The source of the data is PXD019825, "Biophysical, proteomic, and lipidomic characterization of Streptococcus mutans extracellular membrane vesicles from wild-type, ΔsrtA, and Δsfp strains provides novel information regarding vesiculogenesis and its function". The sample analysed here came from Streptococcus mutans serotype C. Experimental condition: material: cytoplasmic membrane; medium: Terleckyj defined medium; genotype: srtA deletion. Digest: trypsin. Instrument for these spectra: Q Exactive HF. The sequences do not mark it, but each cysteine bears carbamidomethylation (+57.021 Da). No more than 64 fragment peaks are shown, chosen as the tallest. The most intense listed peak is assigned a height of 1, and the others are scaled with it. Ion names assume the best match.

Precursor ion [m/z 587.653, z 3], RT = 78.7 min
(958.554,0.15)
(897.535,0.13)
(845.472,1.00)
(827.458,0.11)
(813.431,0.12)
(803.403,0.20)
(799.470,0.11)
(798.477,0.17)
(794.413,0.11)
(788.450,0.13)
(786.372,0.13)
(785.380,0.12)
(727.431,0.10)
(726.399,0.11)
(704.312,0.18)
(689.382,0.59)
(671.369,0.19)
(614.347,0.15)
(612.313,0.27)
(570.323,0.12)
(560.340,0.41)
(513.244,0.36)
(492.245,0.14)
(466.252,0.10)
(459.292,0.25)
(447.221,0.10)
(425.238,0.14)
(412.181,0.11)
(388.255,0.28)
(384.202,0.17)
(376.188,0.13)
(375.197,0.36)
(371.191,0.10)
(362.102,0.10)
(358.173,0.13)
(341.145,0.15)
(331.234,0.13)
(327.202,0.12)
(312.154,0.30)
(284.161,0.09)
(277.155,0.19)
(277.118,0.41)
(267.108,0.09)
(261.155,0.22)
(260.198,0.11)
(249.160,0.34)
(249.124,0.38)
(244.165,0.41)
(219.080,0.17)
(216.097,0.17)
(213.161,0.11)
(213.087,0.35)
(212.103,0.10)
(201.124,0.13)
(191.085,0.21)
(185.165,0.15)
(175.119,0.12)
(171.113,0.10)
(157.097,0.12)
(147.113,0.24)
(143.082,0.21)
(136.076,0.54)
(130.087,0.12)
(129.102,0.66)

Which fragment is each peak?
  147.113 y1 +K
  260.198 y2 +L
  331.234 y3 +A
  388.255 y4 +G
  459.292 y5 +A
  560.340 y6 +T
  689.382 y7 +E
  788.450 y8 +V
  845.472 y9 +G
  958.554 y10 +I
  277.155 b2 +LY
  492.245 b4 +TN
  129.102 y1-H2O
  130.087 y1-NH3
  671.369 y7-H2O
  827.458 y9-H2O
  785.380 b7-H2O
  786.372 b7-NH3
  249.160 a2
  157.097 int(GV)
  171.113 int(IG)
  185.165 int(VI-CO)
  212.103 int(NP)
  213.087 int(PD)
  213.161 int(VI)
  216.097 int(TN)
  312.154 int(PDV)
  425.238 int(PDVI)
  136.076 Imm-Y

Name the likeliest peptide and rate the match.
LYTNPDVIGVETAGALK - near certain, 99%
Likely interfering peptide: FEVAIAALDPK, charge 2, m/z 587.33; its peaks: y2 244.165, b2 277.118, b3 376.188, b4 447.221, y6 614.347, y7 727.431, y8 798.477, y9 897.535